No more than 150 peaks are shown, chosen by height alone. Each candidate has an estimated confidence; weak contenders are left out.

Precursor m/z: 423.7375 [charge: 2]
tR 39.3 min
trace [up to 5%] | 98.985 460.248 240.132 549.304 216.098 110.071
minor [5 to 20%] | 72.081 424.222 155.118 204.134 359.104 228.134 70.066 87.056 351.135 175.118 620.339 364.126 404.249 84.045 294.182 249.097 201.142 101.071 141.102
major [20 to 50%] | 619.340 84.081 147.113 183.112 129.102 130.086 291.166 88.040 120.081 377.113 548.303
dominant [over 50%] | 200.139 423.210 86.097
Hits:
1. NLAGSLSGK: high
Formula: C35H63N11O13
Precursor mass error: -0.3 ppm
Share of listed intensity explained: 58%
Cleavages seen: 6 of 8
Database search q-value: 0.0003
Measured neutral mass: 845.460 Da
Labelled peaks: 84.081 (K-NH3 immonium) | 86.097 (L/I immonium) | 87.056 (a1) | 129.102 (y1-H2O) | 130.086 (y1-NH3) | 147.113 (y1) | 200.139 (a2) | 201.142 (a2 iso1) | 204.134 (y2) | 216.098 (internal AGS) | 228.134 (b2) | 291.166 (y3) | 404.249 (y4) | 548.303 (y6) | 549.304 (y6 iso1) | 619.340 (y7) | 620.339 (y7 iso1)

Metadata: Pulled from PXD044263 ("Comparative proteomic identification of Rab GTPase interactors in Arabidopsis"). Taxon: Arabidopsis thaliana. Sample conditions: strain: Col-0; material: roots; treatment: naphthyl acetic acid; dose: 5 µM; time: 3 days after treatment (17 days growth); medium: 0.3x Murashige and Skoog, 1% sucrose, liquid; extract: anti-GFP co-immunoprecipitation of crosslinked microsomes. Digested with trypsin. Instrument used: Q Exactive.